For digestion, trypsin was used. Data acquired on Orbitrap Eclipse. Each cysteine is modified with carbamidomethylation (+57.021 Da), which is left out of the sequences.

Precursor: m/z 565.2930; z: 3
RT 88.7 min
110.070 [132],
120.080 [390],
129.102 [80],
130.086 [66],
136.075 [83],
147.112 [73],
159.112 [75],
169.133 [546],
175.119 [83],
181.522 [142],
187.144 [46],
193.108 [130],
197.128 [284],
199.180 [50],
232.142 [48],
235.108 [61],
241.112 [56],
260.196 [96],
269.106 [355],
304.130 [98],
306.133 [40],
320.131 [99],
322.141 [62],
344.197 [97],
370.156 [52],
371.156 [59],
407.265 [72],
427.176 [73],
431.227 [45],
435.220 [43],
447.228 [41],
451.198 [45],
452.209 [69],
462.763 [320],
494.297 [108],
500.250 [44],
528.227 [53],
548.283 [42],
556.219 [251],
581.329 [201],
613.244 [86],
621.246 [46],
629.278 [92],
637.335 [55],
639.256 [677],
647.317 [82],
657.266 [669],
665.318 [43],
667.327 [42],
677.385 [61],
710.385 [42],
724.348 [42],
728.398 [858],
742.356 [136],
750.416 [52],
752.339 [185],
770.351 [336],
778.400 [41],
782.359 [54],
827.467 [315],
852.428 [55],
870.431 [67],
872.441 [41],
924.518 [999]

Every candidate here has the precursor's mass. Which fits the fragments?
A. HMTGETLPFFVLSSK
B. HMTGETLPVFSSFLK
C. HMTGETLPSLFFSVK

Option B. The b and y ion matches total 10 for A, 15 for B and 10 for C.

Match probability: 99%
Explained peaks: 110.070 -> H immonium | 120.080 -> F immonium | 129.102 -> y1-H2O | 130.086 -> y1-NH3 | 147.112 -> y1 | 169.133 -> internal PV-CO | 197.128 -> internal PV | 235.108 -> internal FS | 241.112 -> a2 | 260.196 -> y2 | 269.106 -> b2 | 304.130 -> internal FSS-H2O | 320.131 -> b6-H2O 2+ | 322.141 -> internal FSS | 344.197 -> internal PVF | 370.156 -> b3 | 407.265 -> y3 | 427.176 -> b4 | 431.227 -> internal PVFS | 462.763 -> y8 2+ | 494.297 -> y4 | 528.227 -> a5 | 556.219 -> b5 | 581.329 -> y5 | 639.256 -> b6-H2O | 657.266 -> b6 | 710.385 -> y6-H2O | 728.398 -> y6 | 742.356 -> a7 | 752.339 -> b7-H2O | 770.351 -> b7 | 827.467 -> y7 | 924.518 -> y8